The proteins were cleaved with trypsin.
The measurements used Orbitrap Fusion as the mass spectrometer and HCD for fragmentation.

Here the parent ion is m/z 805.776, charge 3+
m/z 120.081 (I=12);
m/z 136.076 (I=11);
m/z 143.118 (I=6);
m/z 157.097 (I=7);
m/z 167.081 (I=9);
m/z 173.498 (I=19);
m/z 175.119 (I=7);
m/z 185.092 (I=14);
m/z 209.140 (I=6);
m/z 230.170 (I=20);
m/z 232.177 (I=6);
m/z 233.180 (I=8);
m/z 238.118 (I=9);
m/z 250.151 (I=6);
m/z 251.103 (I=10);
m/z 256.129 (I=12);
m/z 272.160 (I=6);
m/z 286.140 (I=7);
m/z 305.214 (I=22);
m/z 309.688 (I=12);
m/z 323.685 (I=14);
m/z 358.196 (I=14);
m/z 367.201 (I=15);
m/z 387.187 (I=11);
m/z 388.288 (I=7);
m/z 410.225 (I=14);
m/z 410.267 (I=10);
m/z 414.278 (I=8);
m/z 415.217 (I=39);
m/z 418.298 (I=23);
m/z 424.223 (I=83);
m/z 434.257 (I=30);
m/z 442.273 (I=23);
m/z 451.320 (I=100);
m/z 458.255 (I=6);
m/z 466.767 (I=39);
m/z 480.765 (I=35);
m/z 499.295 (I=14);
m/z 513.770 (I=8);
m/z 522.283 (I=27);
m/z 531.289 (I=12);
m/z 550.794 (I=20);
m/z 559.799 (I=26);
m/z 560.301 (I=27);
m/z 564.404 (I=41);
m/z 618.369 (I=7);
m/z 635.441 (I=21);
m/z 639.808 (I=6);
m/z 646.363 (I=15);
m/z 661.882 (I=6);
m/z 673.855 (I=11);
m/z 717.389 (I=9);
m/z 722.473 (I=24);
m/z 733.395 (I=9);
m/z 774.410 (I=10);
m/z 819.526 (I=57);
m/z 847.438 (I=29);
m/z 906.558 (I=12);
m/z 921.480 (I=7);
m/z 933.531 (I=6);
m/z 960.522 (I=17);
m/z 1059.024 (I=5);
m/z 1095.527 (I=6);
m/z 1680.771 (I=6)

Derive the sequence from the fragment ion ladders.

Precursor (3+) at m/z 805.776: neutral mass 2414.306 Da.

y series, reading in from the C-terminus, initial value water plus a proton (19.018):
y1 451.320: +432.302 = K(+304.21)
y2 564.404: +113.084 = L/I
y3 635.441: +71.037 = A
y4 722.473: +87.032 = S
y5 819.526: +97.053 = P
y6 906.558: +87.032 = S
Mass difference, last y ion to MH+: 1508.76 = an unresolved gap

b series | from N-terminus | start H+ (1.007):
b1 442.273: +441.266 = H with the terminal +304.21
b2 499.295: +57.022 = G
b3 646.363: +147.068 = F
b4 733.395: +87.032 = S
b5 847.438: +114.043 = N
b6 960.522: +113.084 = L/I

The complement of y 906.558 lies 549.24 from b 960.522: an unresolved gap

Together the steps give [+304.2071]-HGFSNL[gap 549.24]SPSALK[+304.2071], with each open stretch written as its mass. L is written for L/I.

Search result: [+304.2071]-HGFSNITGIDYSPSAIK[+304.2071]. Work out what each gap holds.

549.24: TGIDY, 549.243 by calculation
Calculated mass 2414.309 Da; observed 2414.306 Da.

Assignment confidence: very high
Interpreted peaks:
mz,ion
120.081,Imm-F
136.076,Imm-Y
157.097,internal SP-CO
167.081,internal SP-H2O
185.092,internal SP
238.118,internal PSA-H2O
250.151,b2++
251.103,internal YS
256.129,internal PSA
272.160,internal ITG
286.140,internal GID
305.214,tag ion
323.685,b3++
358.196,b4-H2O++
367.201,b4++
387.187,internal TGID
410.267,y5++
414.278,a1
415.217,b5-H2O++
424.223,b5++
442.273,b1
451.320,y1
480.765,b6++
499.295,b2
522.283,b7-H2O++
531.289,b7++
550.794,b8-H2O++
559.799,b8++
560.301,b8++ M+1
564.404,y2
618.369,a3
635.441,y3
646.363,b3
673.855,b10++
722.473,y4
733.395,b4
819.526,y5
847.438,b5
906.558,y6
960.522,b6